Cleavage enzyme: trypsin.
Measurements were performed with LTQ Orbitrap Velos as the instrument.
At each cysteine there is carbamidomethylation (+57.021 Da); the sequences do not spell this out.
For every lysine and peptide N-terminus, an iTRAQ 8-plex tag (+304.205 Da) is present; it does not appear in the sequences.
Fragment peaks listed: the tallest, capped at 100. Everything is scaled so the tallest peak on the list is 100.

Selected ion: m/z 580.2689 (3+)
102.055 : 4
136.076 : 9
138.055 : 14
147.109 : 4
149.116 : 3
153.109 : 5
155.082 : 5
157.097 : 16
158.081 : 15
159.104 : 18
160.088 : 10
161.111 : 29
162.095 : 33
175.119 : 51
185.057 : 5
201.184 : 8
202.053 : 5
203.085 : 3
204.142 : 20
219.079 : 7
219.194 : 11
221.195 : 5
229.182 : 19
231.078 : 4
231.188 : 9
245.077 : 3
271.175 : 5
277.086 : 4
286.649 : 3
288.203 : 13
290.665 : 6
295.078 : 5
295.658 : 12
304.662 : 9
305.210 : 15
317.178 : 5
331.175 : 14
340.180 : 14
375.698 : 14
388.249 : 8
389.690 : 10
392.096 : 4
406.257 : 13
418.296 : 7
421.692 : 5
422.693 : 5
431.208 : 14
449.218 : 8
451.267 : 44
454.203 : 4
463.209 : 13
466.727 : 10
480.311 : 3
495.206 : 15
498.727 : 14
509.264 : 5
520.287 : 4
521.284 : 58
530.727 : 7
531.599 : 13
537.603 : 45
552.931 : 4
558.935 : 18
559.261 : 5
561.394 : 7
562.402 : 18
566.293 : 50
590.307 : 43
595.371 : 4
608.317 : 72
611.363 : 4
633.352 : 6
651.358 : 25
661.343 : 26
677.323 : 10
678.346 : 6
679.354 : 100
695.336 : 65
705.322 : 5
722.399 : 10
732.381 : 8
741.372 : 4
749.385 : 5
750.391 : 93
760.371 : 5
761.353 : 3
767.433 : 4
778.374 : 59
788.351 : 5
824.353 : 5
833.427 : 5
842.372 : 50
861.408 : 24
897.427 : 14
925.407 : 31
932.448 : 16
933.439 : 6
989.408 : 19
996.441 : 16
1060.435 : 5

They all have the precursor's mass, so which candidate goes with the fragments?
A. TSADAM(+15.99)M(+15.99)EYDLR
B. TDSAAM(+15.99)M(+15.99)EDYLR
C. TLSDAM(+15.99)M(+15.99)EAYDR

B, which is TDSAAM(+15.99)M(+15.99)EDYLR.

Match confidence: 0.99
Labelled peaks:
mz,ion
102.055,imm(E)
136.076,imm(Y)
175.119,y1
219.079,int(AM(+15.99))
245.077,int(ED)
271.175,y2-17
277.086,int(M(+15.99)E)
288.203,y2
295.078,int(M(+15.99)M(+15.99))
305.210,cleaved tag
389.690,y6-64(2+)
406.257,b1
421.692,y6(2+)
451.267,y3
463.209,y7-64(2+)
495.206,y7(2+)
498.727,y8-64(2+)
521.284,b2
530.727,y8(2+)
558.935,precursor-64(3+)
566.293,y4
590.307,b3-18
608.317,b3
651.358,a4
661.343,b4-18
677.323,y5-18
679.354,b4
695.336,y5
722.399,a5
732.381,b5-18
750.391,b5
778.374,y6-64
824.353,y6-18
833.427,b6-64
842.372,y6
897.427,b6
925.407,y7-64
989.408,y7
996.441,y8-64
1060.435,y8